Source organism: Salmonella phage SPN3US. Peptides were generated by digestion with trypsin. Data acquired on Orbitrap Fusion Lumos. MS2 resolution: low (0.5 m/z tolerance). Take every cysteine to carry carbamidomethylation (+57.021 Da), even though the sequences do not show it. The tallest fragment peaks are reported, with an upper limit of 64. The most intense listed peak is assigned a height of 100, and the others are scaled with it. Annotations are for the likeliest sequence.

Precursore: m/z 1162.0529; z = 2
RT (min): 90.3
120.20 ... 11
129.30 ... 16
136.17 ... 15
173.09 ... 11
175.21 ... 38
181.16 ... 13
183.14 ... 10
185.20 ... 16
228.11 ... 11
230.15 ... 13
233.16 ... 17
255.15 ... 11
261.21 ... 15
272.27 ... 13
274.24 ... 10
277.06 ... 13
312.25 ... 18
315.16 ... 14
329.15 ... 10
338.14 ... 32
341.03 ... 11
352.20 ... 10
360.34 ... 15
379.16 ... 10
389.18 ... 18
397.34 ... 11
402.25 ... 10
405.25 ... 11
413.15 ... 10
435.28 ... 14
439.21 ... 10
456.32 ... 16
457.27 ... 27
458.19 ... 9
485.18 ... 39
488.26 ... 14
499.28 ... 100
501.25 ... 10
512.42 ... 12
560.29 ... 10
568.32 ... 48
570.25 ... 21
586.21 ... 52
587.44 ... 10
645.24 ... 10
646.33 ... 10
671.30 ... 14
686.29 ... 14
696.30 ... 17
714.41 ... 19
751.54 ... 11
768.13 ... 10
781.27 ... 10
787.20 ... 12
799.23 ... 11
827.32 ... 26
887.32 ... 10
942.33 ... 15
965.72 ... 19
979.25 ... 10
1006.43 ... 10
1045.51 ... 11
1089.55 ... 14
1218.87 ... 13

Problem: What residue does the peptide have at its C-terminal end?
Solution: R, that is, arginine.

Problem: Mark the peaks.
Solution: 120.20: imm. F; 175.21: y1; 181.16: a2; 274.24: y2; 338.14: b3; 402.25: y3; 457.27: a4; 485.18: b4; 499.28: y4; 568.32: b5-H2O; 570.25: y5; 586.21: b5; 671.30: y6; 686.29: a6; 696.30: b6-H2O; 714.41: b6; 799.23: a7; 827.32: b7; 942.33: b8

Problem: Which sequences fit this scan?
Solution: [Gln->pyro-Glu]-QPEFTQIDVETSFM[Oxidation]TAPQVR
Confidence: firm, 99%

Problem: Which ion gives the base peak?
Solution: What appears at m/z 499.28 is y4, namely the last 4 residues (PQVR), charge 1+.

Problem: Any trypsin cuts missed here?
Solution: No site was missed.